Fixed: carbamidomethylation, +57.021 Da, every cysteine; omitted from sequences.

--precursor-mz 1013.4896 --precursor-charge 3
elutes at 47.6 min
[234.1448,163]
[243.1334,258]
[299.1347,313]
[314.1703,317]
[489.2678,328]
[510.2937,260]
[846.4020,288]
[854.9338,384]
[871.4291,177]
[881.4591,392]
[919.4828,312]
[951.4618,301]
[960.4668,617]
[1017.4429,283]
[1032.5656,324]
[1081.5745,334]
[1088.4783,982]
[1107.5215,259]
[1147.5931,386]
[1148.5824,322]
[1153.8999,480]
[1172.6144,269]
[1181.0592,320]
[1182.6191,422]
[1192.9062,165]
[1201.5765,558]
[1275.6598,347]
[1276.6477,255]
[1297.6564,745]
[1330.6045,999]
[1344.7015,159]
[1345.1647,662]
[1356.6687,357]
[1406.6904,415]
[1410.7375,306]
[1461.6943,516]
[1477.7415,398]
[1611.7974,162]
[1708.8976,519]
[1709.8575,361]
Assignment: FFEGHDINGALEPSNIDTSILEEYISK
Conf.: good
Formula: C136H204N32O47; Theoretical neutral mass: 3037.4557 Da; Mass error: -2.9 ppm; Bonds covered: 12 of 26; Organism: Homo sapiens
Peaks accounted for: 234.14 -> y2, 510.29 -> y4, 881.46 -> y7, 1081.57 -> y9, 1182.62 -> y10, 1297.66 -> y11, 1410.74 -> y12, 1611.80 -> y14, 854.93 -> y15^2, 1017.44 -> b9, 1088.48 -> b10, 1201.58 -> b11, 1330.60 -> b12, 489.27 -> y8-17^2, 243.13 -> int(LE), 299.13 -> int(PSN), 314.17 -> int(ALE)

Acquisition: This sample is of Homo sapiens origin. Recorded for this sample: run type: fraction series; strain: Hep3B; material: cells; health: hepatocellular carcinoma; method: Q Exactive, data-dependent LC-MS/MS; fraction: fraction 10. MS2 fragmentation method: HCD.